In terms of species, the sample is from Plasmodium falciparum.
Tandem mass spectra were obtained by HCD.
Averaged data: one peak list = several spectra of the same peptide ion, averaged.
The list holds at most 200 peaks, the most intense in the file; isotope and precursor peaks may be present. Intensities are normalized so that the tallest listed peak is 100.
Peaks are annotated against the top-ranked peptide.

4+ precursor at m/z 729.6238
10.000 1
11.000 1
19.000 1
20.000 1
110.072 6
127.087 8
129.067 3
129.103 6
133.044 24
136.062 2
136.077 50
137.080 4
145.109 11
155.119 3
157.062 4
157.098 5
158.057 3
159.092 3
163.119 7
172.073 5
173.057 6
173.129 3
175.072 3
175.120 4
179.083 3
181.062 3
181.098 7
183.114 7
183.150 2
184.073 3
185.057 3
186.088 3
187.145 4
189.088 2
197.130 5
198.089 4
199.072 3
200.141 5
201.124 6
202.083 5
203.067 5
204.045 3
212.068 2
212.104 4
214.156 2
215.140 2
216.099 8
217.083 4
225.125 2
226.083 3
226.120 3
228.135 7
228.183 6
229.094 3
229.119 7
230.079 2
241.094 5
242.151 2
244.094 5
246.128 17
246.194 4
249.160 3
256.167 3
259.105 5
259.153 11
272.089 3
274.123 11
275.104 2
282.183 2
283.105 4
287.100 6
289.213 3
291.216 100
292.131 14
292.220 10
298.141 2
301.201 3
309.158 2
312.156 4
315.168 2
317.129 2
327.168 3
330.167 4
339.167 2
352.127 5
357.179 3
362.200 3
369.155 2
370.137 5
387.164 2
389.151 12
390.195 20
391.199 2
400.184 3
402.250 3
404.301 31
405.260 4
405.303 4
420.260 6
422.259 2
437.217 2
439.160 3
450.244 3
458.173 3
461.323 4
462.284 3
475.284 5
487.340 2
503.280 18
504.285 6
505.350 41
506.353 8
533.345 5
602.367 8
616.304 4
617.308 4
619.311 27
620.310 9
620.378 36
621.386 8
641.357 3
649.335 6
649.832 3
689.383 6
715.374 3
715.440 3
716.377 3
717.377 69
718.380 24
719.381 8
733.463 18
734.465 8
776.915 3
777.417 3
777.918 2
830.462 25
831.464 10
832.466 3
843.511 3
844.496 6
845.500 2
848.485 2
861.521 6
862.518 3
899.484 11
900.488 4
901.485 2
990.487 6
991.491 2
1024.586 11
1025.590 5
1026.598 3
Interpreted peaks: y1+ +K[+144.1021] 291.22, y2+ +I 404.30, y3+ +T 505.35, y4+ +D 620.38, y5+ +I 733.46, y6+ +Q 861.52, y7+ +Y 1024.59, b1+ +[+144.1021]-N 259.15, b2+ +M 390.20, b3+ +I 503.28, b5+ +DV 717.38, b6+ +I 830.46, b7+ +C[+57.0215] 990.49, y3-H2O+ 487.34, y4-H2O+ 602.37, y6-H2O+ 843.51, y6-NH3+ 844.50, y6-H2O++ 422.26, y11-H2O++ 689.38, a2+ 362.20, a3+ 475.28, int(SS-H2O) 157.06, int(GN) 172.07, int(SI-CO) 173.13, int(SS) 175.07, int(SI-H2O) 183.11, int(NS-H2O) 184.07, int(DS-H2O) 185.06, int(QG) 186.09, int(TI-CO) 187.15, int(DT-CO) 189.09, int(TI-H2O) 197.13, int(SQ-H2O) 198.09, int(DT-H2O) 199.07, int(SI) 201.12, int(NS) 202.08, int(DS) 203.07, int(QI-CO) 214.16, int(TI) 215.14, int(SQ) 216.10, int(DT) 217.08, int(ID) 229.12, int(GNS-H2O) 241.09, int(QI) 242.15, int(IC[+57.0215]-CO) 246.13, int(GNS) 259.11, int(IC[+57.0215]) 274.12, int(YQ) 292.13, int(IDT-H2O) 312.16, int(NSI) 315.17, int(IDT) 330.17, int(QID) 357.18, int(SQGN) 387.16, int(C[+57.0215]ID) 389.15, immonium C(cam) 133.04, immonium Y 136.08, tag ion 145.11, immonium Y 13C 137.08, y1+ 13C 292.22, b2+ 13C 391.20, y2+ 13C 405.30, b3+ 13C 504.29, y3+ 13C 506.35, y4+ 13C 621.39, b5+ 13C 718.38, b5+ 13C2 719.38, y5+ 13C 734.47, b6+ 13C 831.46, b6+ 13C2 832.47, y6-NH3+ 13C 845.50, y6+ 13C 862.52, b7+ 13C 991.49, y7+ 13C 1025.59, y7+ 13C2 1026.60
Match: [+144.1021]-NMIDVIC[+57.0215]IDSSQGNSIYQIDTIK[+144.1021], high, 99%
Mods: an iTRAQ 4-plex tag on the N-terminus, carbamidomethylation on C7 and an iTRAQ 4-plex tag on K23 | Chemical formula: C119[13C]6H207N31[15N]2O42S2 | Theoretical neutral mass: 2914.4660 Da | Bond coverage: 13 of 22 | Order not fixed by the main ion series: D4-V5, I8-I16